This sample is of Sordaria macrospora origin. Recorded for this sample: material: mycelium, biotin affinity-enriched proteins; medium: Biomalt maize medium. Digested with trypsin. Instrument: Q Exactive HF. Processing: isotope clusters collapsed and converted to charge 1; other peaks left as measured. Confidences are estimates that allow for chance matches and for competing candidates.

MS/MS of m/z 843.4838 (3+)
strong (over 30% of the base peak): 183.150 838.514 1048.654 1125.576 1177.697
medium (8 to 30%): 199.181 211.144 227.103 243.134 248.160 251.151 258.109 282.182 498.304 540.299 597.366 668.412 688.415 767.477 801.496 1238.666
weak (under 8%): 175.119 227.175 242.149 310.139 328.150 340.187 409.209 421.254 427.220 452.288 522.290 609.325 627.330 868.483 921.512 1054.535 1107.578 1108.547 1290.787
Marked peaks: y2 at 248.160, y4 at 498.304, y5 at 597.366, y6 at 668.412, y7 at 767.477, y8 at 838.514, y10 at 1048.654, y11 at 1177.697, y12 at 1290.787, b2 at 211.144, b3 at 340.187, b5 at 540.299, b6 at 627.330, b8 at 868.483, b10 at 1054.535, b11 at 1125.576, b12 at 1238.666, b5-H2O at 522.290, b6-H2O at 609.325, b11-H2O at 1107.578, b11-NH3 at 1108.547, a2 at 183.150, LI-CO internal at 199.181, PE internal at 227.103, LI internal at 227.175, LQ internal at 242.149, IE internal at 243.134, HI internal at 251.151, QE internal at 258.109, PLA internal at 282.182, PET-H2O internal at 310.139, PET internal at 328.150, AVHI internal at 421.254, PETV internal at 427.220, PLAVA internal at 452.288
Candidate sequences:
- LPETVSLQEGALIEPLAVAVHITK	98%
Modified residues: none
Molecular formula: C115H194N28O35
Theoretical neutral mass: 2527.4261 Da
Intensity explained: 93%
Cleavages seen: 16 of 23
From protein: L-arabinitol 4-dehydrogenase (SMACR_01577, A0A8S9A1I1)
Protein positions: 143-166
Organism: Sordaria macrospora